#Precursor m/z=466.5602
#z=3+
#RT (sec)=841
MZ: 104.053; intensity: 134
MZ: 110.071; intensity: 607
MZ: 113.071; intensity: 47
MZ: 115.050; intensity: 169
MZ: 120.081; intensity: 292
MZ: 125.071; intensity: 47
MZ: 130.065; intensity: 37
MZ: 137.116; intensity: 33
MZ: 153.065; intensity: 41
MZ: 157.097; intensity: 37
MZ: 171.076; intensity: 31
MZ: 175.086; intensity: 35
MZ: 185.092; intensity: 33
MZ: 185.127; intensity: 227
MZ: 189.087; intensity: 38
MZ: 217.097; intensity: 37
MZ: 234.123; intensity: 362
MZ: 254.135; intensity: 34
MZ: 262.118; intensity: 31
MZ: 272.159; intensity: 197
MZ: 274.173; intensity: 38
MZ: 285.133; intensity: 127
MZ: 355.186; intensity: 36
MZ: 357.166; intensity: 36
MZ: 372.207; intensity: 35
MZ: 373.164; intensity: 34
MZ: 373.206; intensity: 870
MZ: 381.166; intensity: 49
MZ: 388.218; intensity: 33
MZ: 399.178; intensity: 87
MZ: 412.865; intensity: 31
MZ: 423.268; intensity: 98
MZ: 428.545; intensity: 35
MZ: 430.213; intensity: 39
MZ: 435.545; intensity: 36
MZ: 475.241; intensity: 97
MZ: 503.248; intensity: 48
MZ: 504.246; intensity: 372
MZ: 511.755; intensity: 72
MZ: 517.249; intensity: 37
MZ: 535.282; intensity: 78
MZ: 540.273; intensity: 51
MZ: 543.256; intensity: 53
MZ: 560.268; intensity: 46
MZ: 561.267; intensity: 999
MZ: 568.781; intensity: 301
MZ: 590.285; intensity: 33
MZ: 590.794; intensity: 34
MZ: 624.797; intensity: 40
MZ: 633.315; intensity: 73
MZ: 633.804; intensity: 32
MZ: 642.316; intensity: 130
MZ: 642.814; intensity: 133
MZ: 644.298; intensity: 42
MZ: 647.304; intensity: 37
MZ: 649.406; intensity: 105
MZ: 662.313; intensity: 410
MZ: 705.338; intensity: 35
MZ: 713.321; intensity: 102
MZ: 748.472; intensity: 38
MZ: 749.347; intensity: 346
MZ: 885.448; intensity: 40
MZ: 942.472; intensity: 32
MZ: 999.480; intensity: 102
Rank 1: NFNWSSTLWSR
Estimated probability: 35%
Alternative assignments: ALSTTSSSTTNGNR picked at isotope +1 30%
Neutral mass: 1396.659 Da
Fragment matches for the first candidate:
| m/z | ion |
|---|---|
| 120.08 | immonium F |
| 234.12 | a2 |
| 262.12 | b2 |
| 272.16 | y4-H2O++ |
| 428.55 | y10+++ |
| 430.21 | y3-H2O |
| 503.25 | y8-NH3++ |
| 511.76 | y8++ |
| 560.27 | y9-NH3++ |
| 568.78 | y9++ |
| 633.32 | y10-H2O++ |
| 633.80 | y10-NH3++ |
| 642.32 | y10++ |
| 642.81 | y10++ isotope |

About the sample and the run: Origin (species): Homo sapiens. Experimental condition: extract: diGly (K-epsilon-GG) ubiquitin remnant enrichment; method: triplex SILAC (light/medium/heavy), basic reversed-phase fractionation, Q Exactive; silac mix: light lenalidomide 1 uM, medium lenalidomide 0.1 uM, heavy DMSO; fraction: 8. Tandem mass spectra were obtained by HCD.